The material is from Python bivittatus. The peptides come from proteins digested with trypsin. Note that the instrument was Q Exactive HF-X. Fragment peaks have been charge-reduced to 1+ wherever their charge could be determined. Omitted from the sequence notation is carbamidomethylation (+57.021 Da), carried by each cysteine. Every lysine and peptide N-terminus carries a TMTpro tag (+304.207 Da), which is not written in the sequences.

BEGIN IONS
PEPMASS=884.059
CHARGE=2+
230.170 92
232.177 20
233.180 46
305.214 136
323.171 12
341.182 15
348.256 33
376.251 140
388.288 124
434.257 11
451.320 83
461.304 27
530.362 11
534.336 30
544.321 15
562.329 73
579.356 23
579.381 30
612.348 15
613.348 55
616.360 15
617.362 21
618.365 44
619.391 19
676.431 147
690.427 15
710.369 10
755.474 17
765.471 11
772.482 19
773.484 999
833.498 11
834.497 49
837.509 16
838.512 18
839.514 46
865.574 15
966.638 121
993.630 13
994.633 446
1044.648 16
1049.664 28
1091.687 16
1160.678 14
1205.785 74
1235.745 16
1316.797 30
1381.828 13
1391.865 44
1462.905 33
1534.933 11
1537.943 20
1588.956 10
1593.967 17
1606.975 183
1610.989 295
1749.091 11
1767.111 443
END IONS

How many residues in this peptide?
7 residues long.

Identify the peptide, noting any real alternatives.
AWKPPQK, probability 0.99

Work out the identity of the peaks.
[(773.484, "y4"), (994.633, "b3"), (1767.111, "precursor"), (676.431, "y3"), (376.251, "b1"), (305.214, "tag ion"), (966.638, "a3"), (451.320, "y1"), (1205.785, "y5"), (562.329, "b2"), (1391.865, "y6"), (348.256, "a1"), (1316.797, "b6"), (579.381, "y2"), (534.336, "a2"), (619.391, "int WK"), (755.474, "y4-H2O"), (1091.687, "b4"), (544.321, "b2-H2O"), (323.171, "int PPQ"), (530.362, "int KP")]

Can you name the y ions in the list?
y1, y2, y3, y4, y5 and y6.

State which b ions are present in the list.
b1, b2, b3, b4 and b6.

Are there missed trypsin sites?
No.